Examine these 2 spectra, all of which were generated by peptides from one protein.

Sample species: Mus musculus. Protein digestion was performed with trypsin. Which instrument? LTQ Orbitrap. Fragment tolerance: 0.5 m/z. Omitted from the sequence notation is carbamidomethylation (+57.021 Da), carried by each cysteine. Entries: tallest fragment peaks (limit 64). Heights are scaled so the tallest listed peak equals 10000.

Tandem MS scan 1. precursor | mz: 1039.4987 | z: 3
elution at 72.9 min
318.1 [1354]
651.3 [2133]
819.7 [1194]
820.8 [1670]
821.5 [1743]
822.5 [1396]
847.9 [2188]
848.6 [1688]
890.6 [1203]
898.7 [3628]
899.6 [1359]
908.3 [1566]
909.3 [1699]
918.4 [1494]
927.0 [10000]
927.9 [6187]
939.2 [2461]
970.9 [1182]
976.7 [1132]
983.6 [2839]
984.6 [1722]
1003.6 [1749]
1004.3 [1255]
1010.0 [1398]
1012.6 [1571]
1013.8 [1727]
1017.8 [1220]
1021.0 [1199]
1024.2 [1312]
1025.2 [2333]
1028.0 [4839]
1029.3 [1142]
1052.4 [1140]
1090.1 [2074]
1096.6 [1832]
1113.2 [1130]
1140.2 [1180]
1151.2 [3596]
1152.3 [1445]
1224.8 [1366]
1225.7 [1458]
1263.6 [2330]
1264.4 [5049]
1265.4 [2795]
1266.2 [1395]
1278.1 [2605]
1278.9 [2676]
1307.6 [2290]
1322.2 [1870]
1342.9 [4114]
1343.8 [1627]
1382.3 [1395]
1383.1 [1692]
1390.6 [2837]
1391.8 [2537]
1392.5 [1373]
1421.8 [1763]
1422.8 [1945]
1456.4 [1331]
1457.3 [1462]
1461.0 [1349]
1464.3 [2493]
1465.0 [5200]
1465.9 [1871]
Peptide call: [Acetyl]-M[Oxidation]NEEYDVIVLGTGLTECILSGIM[Oxidation]SVNGK (confidence 99%)
Peak identities:
318.1 [1354] "y3"
651.3 [2133] "y6"
819.7 [1194] "y15²⁺"
820.8 [1670] "unassigned"
821.5 [1743] "y8"
822.5 [1396] "unassigned"
847.9 [2188] "unassigned"
848.6 [1688] "unassigned"
890.6 [1203] "unassigned"
898.7 [3628] "y17²⁺"
899.6 [1359] "unassigned"
908.3 [1566] "y9"
909.3 [1699] "unassigned"
918.4 [1494] "unassigned"
927.0 [10000] "y18²⁺"
927.9 [6187] "unassigned"
939.2 [2461] "b7"
970.9 [1182] "unassigned"
976.7 [1132] "unassigned"
983.6 [2839] "y19²⁺"
984.6 [1722] "unassigned"
1003.6 [1749] "unassigned"
1004.3 [1255] "unassigned"
1010.0 [1398] "unassigned"
1012.6 [1571] "unassigned"
1013.8 [1727] "unassigned"
1017.8 [1220] "unassigned"
1021.0 [1199] "unassigned"
1024.2 [1312] "unassigned"
1025.2 [2333] "unassigned"
1028.0 [4839] "unassigned"
1029.3 [1142] "unassigned"
1052.4 [1140] "b8"
1090.1 [2074] "unassigned"
1096.6 [1832] "unassigned"
1113.2 [1130] "unassigned"
1140.2 [1180] "unassigned"
1151.2 [3596] "b9"
1152.3 [1445] "b9 13C"
1224.8 [1366] "unassigned"
1225.7 [1458] "unassigned"
1263.6 [2330] "unassigned"
1264.4 [5049] "b10"
1265.4 [2795] "b10 13C"
1266.2 [1395] "unassigned"
1278.1 [2605] "y24²⁺"
1278.9 [2676] "unassigned"
1307.6 [2290] "unassigned"
1322.2 [1870] "unassigned"
1342.9 [4114] "y25²⁺"
1343.8 [1627] "unassigned"
1382.3 [1395] "unassigned"
1383.1 [1692] "unassigned"
1390.6 [2837] "unassigned"
1391.8 [2537] "unassigned"
1392.5 [1373] "unassigned"
1421.8 [1763] "unassigned"
1422.8 [1945] "unassigned"
1456.4 [1331] "unassigned"
1457.3 [1462] "b26²⁺"
1461.0 [1349] "unassigned"
1464.3 [2493] "y27²⁺"
1465.0 [5200] "unassigned"
1465.9 [1871] "unassigned"

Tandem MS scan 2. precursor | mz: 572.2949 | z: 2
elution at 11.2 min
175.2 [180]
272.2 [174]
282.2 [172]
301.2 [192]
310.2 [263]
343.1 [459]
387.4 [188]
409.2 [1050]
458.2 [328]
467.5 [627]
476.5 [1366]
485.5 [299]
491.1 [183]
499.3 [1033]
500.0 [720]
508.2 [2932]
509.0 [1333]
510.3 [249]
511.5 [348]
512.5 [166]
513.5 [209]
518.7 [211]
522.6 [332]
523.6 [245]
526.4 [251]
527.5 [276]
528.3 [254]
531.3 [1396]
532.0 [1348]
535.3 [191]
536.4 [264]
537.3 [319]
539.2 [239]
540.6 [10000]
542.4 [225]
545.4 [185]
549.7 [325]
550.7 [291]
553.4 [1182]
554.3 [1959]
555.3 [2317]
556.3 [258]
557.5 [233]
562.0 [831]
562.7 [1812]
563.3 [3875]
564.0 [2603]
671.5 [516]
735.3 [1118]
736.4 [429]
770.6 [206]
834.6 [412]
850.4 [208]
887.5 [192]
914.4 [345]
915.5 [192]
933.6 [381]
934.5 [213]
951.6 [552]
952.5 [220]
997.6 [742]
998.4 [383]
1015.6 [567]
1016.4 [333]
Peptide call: KTSM[Oxidation]RDVYK (confidence 98%)
Peak identities:
175.2 [180] "unassigned"
272.2 [174] "unassigned"
282.2 [172] "unassigned"
301.2 [192] "unassigned"
310.2 [263] "y2"
343.1 [459] "unassigned"
387.4 [188] "unassigned"
409.2 [1050] "y3"
458.2 [328] "unassigned"
467.5 [627] "unassigned"
476.5 [1366] "unassigned"
485.5 [299] "unassigned"
491.1 [183] "unassigned"
499.3 [1033] "b8²⁺ or y8-H2O²⁺"
500.0 [720] "unassigned"
508.2 [2932] "y8²⁺"
509.0 [1333] "unassigned"
510.3 [249] "unassigned"
511.5 [348] "unassigned"
512.5 [166] "unassigned"
513.5 [209] "unassigned"
518.7 [211] "unassigned"
522.6 [332] "unassigned"
523.6 [245] "unassigned"
526.4 [251] "unassigned"
527.5 [276] "unassigned"
528.3 [254] "unassigned"
531.3 [1396] "unassigned"
532.0 [1348] "unassigned"
535.3 [191] "unassigned"
536.4 [264] "unassigned"
537.3 [319] "unassigned"
539.2 [239] "unassigned"
540.6 [10000] "unassigned"
542.4 [225] "unassigned"
545.4 [185] "unassigned"
549.7 [325] "unassigned"
550.7 [291] "unassigned"
553.4 [1182] "unassigned"
554.3 [1959] "unassigned"
555.3 [2317] "unassigned"
556.3 [258] "unassigned"
557.5 [233] "unassigned"
562.0 [831] "unassigned"
562.7 [1812] "unassigned"
563.3 [3875] "p-H2O²⁺"
564.0 [2603] "unassigned"
671.5 [516] "unassigned"
735.3 [1118] "b6"
736.4 [429] "b6 13C"
770.6 [206] "unassigned"
834.6 [412] "b7"
850.4 [208] "unassigned"
887.5 [192] "unassigned"
914.4 [345] "y7"
915.5 [192] "y7 13C"
933.6 [381] "unassigned"
934.5 [213] "unassigned"
951.6 [552] "unassigned"
952.5 [220] "unassigned"
997.6 [742] "unassigned"
998.4 [383] "unassigned"
1015.6 [567] "y8"
1016.4 [333] "y8 13C"

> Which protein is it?
Rab GDP dissociation inhibitor beta (Gdi2, Q61598).

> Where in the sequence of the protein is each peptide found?
MNEEYDVIVLGTGLTECILSGIMSVNGK (1-28), KTSMRDVYK (165-173).

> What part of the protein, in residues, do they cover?
covered=37; length=445 residues; coverage=8%